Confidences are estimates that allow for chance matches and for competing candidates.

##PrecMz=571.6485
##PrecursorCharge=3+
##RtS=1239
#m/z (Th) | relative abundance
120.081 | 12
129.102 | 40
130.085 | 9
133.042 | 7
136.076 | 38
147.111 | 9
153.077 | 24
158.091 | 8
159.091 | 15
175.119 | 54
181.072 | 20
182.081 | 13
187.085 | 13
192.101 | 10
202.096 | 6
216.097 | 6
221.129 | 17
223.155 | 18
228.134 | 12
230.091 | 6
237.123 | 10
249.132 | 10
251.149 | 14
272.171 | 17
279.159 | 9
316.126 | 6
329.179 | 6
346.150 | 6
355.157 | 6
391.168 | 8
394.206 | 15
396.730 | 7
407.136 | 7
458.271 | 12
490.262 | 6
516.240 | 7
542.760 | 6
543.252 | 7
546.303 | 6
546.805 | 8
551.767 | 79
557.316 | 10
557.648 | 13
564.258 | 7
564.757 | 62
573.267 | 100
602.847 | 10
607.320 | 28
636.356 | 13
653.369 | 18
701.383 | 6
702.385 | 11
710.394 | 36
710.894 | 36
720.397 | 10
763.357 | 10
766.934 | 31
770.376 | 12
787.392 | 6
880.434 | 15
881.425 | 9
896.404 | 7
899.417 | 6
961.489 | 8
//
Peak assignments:
  175.119 y1 +R
  636.356 y5
  396.730 y6 2+ +R
  546.303 y9 2+ +LGE
  602.847 y10 2+ +L
  653.369 y11 2+ +T
  710.394 y12 2+ +N
  766.934 y13 2+ +L
  181.072 b1 +(+43.01)-H
  701.383 b12 2+
  158.091 y1-NH3
  961.489 y8-NH3
  391.168 b3-NH3
  153.077 a1
  329.179 internal-LNT
  546.805 y9 2+ 13C
  710.894 y12 2+ 13C
Likeliest peptide: (+43.01)-HLNTLLGERPVQHR, firm, 99%
Formula: C73H121N27O21
Matched intensity: 28%
Bonds covered: 9 of 13
Protein: Macrophage-capping protein (CAPG, P40121)
Residues: 83-96
Protein's organism: Homo sapiens
Precursor neutral mass: 1711.924 Da

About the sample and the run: Derived from Homo sapiens. Recorded for this sample: material: lung tissue; clinical group: lung squamous cell carcinoma tumor; method: label-free LC-MS/MS, Q Exactive, basic reversed-phase fractionation; fraction: bRPLC fraction 02. These are HCD spectra.